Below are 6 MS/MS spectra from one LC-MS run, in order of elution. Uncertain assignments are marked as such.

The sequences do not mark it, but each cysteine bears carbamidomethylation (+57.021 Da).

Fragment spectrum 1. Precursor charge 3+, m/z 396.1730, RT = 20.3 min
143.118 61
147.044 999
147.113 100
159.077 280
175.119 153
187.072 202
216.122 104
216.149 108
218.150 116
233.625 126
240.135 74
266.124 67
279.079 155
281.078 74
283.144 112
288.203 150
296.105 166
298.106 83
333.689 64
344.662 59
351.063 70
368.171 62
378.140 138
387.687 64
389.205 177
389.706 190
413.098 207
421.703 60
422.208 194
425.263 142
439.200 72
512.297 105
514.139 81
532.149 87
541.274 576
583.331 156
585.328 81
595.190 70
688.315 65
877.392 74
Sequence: no confident match

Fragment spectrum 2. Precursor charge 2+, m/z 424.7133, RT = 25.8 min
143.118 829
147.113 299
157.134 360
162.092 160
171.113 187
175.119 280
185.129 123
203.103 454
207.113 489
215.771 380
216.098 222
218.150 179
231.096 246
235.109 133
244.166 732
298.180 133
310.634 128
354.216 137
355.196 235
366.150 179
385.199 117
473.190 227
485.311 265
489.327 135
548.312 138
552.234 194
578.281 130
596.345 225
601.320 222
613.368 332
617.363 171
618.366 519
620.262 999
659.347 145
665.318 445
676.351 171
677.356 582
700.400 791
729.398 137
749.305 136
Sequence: no confident match

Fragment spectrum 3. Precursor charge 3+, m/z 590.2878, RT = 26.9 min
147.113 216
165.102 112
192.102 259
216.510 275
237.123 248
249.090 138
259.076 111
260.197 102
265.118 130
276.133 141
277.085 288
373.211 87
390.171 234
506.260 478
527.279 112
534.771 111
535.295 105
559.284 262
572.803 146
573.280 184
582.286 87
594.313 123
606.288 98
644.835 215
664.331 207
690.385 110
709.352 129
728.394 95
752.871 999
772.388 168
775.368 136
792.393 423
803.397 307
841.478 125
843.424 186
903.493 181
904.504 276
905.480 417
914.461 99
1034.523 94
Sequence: YTSETLQAQSEEARR (fairly confident)
Taxon: Bos taurus
Fragment annotation: {"594.313": "y10(2+)", "644.835": "y11(2+)", "709.352": "y12(2+)", "752.871": "y13(2+)", "803.397": "y14(2+)", "265.118": "b2", "237.123": "a2"}
Another precursor seems to contribute: M(ox)ELQEM(ox)QLK, 2+, precursor 591.28. Ions: y1 147.113, y2 260.197, b2 277.085, b3 390.171, y4 535.295, y5 664.331, y6 792.393, y7 905.480, y8 1034.523

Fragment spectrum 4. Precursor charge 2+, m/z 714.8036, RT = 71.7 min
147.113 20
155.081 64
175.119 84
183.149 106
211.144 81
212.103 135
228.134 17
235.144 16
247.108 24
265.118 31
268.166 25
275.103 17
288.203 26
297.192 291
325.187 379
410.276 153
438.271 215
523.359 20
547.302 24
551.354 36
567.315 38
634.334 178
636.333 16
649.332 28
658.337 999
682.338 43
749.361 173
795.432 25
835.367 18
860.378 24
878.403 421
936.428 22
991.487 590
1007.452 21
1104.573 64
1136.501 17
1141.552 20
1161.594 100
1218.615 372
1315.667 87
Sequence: none found
Some peaks fit a peptide that may have been co-isolated: IPGGIIEDSCVLR, 2+, precursor 714.88. Ions: y1 175.119, b2 211.144, b3 268.166, y2 288.203, b4 325.187, b5 438.271, y4 547.302, b6 551.354, y5 634.334, y6 749.361, y7 878.403, y8 991.487, y9 1104.573, b11 1141.552, y10 1161.594, y11 1218.615, y12 1315.667

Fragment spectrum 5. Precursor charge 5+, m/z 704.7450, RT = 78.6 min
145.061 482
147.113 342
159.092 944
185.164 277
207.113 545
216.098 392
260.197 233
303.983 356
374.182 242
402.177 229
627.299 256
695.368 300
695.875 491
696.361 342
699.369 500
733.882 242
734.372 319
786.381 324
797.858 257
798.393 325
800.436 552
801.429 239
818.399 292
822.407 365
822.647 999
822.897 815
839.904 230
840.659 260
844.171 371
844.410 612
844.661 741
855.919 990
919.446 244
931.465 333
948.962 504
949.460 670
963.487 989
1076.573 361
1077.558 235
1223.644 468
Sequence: no confident match
Some peaks fit a peptide that may have been co-isolated: SGAWDESGVFIYTTSNHIK, 3+, precursor 704.68. Ions: b2 145.061, y1 147.113, b3 216.098, y2 260.197, b4 402.177, y8 963.487, y9 1076.573, y10 1223.644

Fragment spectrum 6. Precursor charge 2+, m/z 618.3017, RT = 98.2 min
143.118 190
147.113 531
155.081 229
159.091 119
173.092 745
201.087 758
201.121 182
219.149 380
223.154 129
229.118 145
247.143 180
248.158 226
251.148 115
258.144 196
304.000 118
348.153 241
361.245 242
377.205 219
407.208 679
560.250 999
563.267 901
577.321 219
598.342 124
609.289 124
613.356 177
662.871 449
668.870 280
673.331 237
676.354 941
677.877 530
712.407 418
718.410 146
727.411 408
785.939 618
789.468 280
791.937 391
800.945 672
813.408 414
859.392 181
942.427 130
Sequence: unidentified

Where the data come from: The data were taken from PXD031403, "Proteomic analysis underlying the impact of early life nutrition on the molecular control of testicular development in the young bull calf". Sample source (organism): Bos taurus. Experimental condition: material: testes parenchyma. The proteins were cleaved with trypsin. Fragmentation: HCD; instrument: Q Exactive.